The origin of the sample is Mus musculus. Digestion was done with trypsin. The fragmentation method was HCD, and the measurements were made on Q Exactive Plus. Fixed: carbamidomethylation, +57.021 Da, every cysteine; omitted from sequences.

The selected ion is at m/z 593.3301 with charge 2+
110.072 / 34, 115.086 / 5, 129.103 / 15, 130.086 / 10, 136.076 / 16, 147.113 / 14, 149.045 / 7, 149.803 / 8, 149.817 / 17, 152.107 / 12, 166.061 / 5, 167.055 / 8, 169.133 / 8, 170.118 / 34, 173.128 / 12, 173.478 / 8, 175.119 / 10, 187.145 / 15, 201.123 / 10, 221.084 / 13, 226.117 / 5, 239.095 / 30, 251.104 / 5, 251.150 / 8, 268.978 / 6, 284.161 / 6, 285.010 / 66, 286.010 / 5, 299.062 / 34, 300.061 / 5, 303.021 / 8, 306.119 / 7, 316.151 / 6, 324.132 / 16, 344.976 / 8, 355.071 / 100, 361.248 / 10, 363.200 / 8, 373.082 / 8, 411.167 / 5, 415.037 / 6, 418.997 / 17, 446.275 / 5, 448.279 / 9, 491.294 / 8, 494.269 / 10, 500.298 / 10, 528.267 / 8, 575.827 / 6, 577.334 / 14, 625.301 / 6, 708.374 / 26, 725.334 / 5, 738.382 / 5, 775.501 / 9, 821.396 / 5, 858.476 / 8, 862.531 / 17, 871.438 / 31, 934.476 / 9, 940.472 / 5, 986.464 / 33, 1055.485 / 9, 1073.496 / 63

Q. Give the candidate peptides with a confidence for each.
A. DAHSTLLSK[hydroxyisobutyryl]K
Conf.: probable, 90%

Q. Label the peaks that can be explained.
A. 110.072 imm(H), 129.103 y1-H2O, 130.086 y1-NH3, 147.113 y1, 306.119 b3-H2O, 324.132 b3, 361.248 y2, 411.167 b4, 448.279 y3, 491.294 y8-H2O++, 500.298 y8++, 625.301 b6, 738.382 b7, 775.501 y6, 862.531 y7

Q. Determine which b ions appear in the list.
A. b3, b4, b6 and b7.